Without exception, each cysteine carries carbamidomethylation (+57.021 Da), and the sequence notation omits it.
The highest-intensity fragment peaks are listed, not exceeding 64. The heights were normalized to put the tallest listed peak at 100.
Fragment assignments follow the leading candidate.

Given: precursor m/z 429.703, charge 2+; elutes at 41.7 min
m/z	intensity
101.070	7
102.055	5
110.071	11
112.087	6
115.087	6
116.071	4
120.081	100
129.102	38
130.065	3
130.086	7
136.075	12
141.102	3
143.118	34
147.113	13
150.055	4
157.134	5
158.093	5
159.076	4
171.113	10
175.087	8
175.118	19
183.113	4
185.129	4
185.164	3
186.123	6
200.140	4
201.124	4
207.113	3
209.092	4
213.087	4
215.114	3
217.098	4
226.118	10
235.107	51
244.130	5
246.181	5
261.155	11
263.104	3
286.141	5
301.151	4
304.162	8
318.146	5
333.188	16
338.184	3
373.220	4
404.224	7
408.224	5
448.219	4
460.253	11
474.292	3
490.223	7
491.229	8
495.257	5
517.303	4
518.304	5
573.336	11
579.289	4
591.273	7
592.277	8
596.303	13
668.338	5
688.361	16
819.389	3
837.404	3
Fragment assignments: 120.081 [imm F], 235.107 [a2], 129.102 [y1-H2O], 147.113 [y1], 596.303 [y5], 261.155 [y2], 130.086 [y1-NH3], 495.257 [y4], 408.224 [y3], 244.130 [y2-NH3], 263.104 [b2]
Candidates:
* DFTSFNK (prob. 95%)
Modifications: none
Molecular formula: C39H55N9O13
Calculated mass: 857.3919 Da
Protein's organism: Cupriavidus metallidurans
Measured neutral mass: 857.391 Da
Apparently also in the isolation window: GLDLSPTR [z=2] - 171.113 [b2], 175.118 [y1], 286.141 [b3], 373.220 [y3], 460.253 [y4], 573.336 [y5], 688.361 [y6]

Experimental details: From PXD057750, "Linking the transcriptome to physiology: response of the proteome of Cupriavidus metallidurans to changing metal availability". Sample origin: Cupriavidus metallidurans CH34. Peptides were produced with trypsin as the protease. Spectra from Orbitrap Exploris 480, fragmentation method HCD.